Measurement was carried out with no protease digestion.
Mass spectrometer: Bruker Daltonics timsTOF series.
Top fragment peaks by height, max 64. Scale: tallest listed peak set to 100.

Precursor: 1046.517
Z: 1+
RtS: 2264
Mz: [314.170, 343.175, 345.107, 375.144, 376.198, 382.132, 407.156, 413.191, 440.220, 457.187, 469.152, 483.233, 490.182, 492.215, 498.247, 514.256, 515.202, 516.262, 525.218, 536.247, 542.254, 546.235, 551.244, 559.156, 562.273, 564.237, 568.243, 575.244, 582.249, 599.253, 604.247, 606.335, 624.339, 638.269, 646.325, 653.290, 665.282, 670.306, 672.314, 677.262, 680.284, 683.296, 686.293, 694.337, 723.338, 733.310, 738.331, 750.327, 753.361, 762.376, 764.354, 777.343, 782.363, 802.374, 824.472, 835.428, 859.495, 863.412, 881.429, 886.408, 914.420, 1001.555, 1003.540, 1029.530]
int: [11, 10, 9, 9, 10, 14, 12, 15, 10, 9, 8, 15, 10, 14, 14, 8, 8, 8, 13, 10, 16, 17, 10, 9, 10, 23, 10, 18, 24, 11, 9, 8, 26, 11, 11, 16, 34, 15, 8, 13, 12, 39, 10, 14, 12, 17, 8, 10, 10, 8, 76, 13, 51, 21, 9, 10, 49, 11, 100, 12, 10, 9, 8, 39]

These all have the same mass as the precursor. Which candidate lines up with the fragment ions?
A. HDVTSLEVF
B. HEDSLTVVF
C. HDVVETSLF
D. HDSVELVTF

Choose B, HEDSLTVVF.

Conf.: firm
Annotated peaks: b3 = 382.132, b5 = 582.249, b6 = 683.296, b7 = 782.363, b8 = 881.429, b5-H2O = 564.237, b6-H2O = 665.282, b7-H2O = 764.354, b8-H2O = 863.412